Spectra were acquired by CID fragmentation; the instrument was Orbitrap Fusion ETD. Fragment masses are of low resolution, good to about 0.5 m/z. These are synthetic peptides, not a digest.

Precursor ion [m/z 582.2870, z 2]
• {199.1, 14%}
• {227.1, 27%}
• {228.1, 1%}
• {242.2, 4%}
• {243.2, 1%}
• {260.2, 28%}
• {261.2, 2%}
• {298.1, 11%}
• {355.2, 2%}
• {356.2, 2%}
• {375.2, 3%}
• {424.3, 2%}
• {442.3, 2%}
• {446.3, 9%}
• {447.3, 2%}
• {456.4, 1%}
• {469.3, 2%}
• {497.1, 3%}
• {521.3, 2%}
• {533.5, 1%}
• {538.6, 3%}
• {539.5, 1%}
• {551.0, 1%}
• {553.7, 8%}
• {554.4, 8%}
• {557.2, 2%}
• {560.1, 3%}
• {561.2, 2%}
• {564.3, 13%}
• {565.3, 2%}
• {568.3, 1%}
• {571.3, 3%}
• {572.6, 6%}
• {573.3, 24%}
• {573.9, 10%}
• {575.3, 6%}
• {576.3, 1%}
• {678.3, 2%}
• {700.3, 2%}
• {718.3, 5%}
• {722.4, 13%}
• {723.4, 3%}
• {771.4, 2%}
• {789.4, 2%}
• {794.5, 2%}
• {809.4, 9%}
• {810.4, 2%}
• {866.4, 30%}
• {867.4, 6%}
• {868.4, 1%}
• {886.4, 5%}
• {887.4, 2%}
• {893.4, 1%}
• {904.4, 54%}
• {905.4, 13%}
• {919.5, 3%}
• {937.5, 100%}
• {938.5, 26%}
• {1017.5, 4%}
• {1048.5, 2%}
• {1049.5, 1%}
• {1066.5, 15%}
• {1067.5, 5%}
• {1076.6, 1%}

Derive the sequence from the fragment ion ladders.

Taking the precursor at m/z 582.2870 with its charge of 2+, we get a neutral mass of 1162.559 Da.

Starting from water plus a proton (19.018), the y series reads from the C-terminus:
y2 260.2: +241.2 = a gap that could be K/Q + L/I
y3 375.2: +115.0 = D
y4 446.3: +71.1 = A
y5 575.3: +129.0 = E
y6 722.4: +147.1 = F
y7 809.4: +87.0 = S
y8 866.4: +57.0 = G
y9 937.5: +71.1 = A
y10 1066.5: +129.0 = E
Beyond the last y ion, up to the whole peptide (MH+): 97.1 = P

The b ladder begins at 1.007 (a proton) and is read from the N-terminus:
b2 227.1: +226.1 = a gap that could be E + P, or L/I + L/I
b3 298.1: +71.0 = A
b4 355.2: +57.1 = G
b5 442.3: +87.1 = S
b7 718.3: +276.0 = a gap that could be E + F, or E + M(+15.99), or L/I + Y
b8 789.4: +71.1 = A
b9 904.4: +115.0 = D
b10 1017.5: +113.1 = L/I
Last b ion to whole peptide (MH+, less water): 128.1 = K/Q

Record: peptide PEAGSFEADLK, matched; mass 1162.551 Da, calculated. The masses do not tell L from I or K from Q, so that choice is not read from the ladders.

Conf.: 99%
Explained peaks:
y2	260.2
y3	375.2
y4	446.3
y5	575.3
y6	722.4
y7	809.4
y8	866.4
y9	937.5
y10	1066.5
b2	227.1
b3	298.1
b4	355.2
b5	442.3
b7	718.3
b8	789.4
b9	904.4
b10	1017.5
y2-H2O	242.2
y9-H2O	919.5
y10-H2O	1048.5
b5-H2O	424.3
b6-H2O	571.3
b7-H2O	700.3
b9-H2O	886.4
a2	199.1
precursor-H2O++	573.3
y4 13C	447.3
y5 13C	576.3
y6 13C	723.4
y7 13C	810.4
y8 13C	867.4
b9-H2O 13C	887.4
b9 13C	905.4
y9 13C	938.5
y10 13C	1067.5